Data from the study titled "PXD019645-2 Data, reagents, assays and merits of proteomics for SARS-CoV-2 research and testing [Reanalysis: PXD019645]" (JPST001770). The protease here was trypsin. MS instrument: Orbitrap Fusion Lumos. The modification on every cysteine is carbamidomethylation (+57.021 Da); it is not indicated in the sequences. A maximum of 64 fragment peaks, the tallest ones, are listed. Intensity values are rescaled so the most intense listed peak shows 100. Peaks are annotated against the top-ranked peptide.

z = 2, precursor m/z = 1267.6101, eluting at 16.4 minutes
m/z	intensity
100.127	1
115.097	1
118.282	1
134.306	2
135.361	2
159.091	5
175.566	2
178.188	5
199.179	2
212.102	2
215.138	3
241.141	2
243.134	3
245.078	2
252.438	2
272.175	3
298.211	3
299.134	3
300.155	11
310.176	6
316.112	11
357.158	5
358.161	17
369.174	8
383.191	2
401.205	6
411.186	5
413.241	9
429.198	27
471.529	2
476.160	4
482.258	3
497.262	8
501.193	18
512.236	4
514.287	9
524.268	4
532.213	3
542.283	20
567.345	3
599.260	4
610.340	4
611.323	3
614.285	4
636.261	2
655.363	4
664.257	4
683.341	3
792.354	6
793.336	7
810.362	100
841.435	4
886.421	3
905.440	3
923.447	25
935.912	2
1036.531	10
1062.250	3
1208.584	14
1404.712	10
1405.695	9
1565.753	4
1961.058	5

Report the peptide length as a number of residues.
Length: 22 residues.

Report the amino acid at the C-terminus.
Lysine, i.e. K.

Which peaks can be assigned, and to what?
y2 (310.18); y4 (512.24); y7 (810.36); y8 (923.45); y9 (1036.53); y11 (1208.58); y13 (1404.71); b2 (243.13); b3 (358.16); b4 (429.20); b5 (542.28); b6 (655.36); y7-18 (792.35); y7-17 (793.34); y8-18 (905.44); b4-18 (411.19); b5-18 (524.27); a2 (215.14); a4 (401.21); a5 (514.29); PN internal (212.10); ED internal (245.08); ALL internal (298.21); PNS internal (299.13); DAL internal (300.16); EDA internal (316.11); CPV internal (357.16); PVGD internal (369.17); DALL internal (413.24); WEC internal (476.16); PVGDI internal (482.26); PNSSD internal (501.19); PNSSDY internal (664.26); imm W (159.09)

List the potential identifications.
IEDALLWECPVGDILPNSSDYK
Confidence: confident, 99%

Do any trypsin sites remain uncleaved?
No, none.

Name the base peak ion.
mz=810.362; ion=y7; description=the last 7 residues (PNSSDYK), charge 1+

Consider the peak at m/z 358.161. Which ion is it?
The annotation at m/z 358.161 is b3, which stands for the first 3 residues (IED), charge 1+.

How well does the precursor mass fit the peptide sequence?
The error is +0.4 ppm relative to the theoretical m/z of 1267.6096.